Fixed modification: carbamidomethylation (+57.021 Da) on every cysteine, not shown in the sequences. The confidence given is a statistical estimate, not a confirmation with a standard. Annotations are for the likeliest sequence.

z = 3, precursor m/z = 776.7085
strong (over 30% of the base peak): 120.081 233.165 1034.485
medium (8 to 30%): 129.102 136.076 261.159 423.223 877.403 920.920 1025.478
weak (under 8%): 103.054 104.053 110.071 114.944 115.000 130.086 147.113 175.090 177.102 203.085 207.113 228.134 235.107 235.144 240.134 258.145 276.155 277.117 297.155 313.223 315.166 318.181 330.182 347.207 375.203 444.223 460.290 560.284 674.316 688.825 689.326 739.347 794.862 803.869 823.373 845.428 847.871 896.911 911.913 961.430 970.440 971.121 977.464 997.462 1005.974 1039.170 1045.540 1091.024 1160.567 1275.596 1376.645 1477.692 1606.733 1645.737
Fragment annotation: {"147.11": "y1 +K", "276.16": "y2 +E", "423.22": "y3 +F", "560.28": "y4 +H", "689.33": "y5 +E", "845.43": "y6 +R", "1045.54": "y8 +SL", "1160.57": "y9 +D", "1275.60": "y10 +D", "1376.65": "y11 +T", "688.83": "y11 2+", "1477.69": "y12 +T", "739.35": "y12 2+", "1606.73": "y13 +E", "803.87": "y13 2+", "877.40": "y14 2+ +F", "920.92": "y15 2+ +S", "977.46": "y16 2+ +L", "1005.97": "y17 2+ +G", "1034.49": "y18 2+ +G", "1091.02": "y19 2+ +I", "261.16": "b2 +FI", "318.18": "b3 +G", "375.20": "b4 +G", "129.10": "y1-H2O", "130.09": "y1-NH3", "258.15": "y2-H2O", "794.86": "y13-H2O 2+", "911.91": "y15-H2O 2+", "997.46": "y17-NH3 2+", "1025.48": "y18-H2O 2+", "233.17": "a2", "347.21": "a4", "207.11": "int. SF-CO", "228.13": "int. IGG", "235.11": "int. SF", "277.12": "int. FE", "315.17": "int. GGLS", "110.07": "Imm-H", "120.08": "Imm-F"}
Candidate: FIGGLSFETTDDSLREHFEK [confident]
Elemental formula: C104H154N26O35 | Calculated mass: 2327.1070 Da | Intensity explained: 85% | Source protein: Heterogeneous nuclear ribonucleoprotein A3 (HNRNPA3, P51991) | Species: Homo sapiens | Observed mass: 2327.104 Da | Specificity: one end was not made by the enzyme

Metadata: Material from Homo sapiens was analysed. Recorded for this sample: material: brain; extract: sarkosyl-insoluble fraction; method: label-free LC-MS/MS, Q Exactive Plus. Digestion was done with trypsin. The technique used to fragment the peptides was HCD.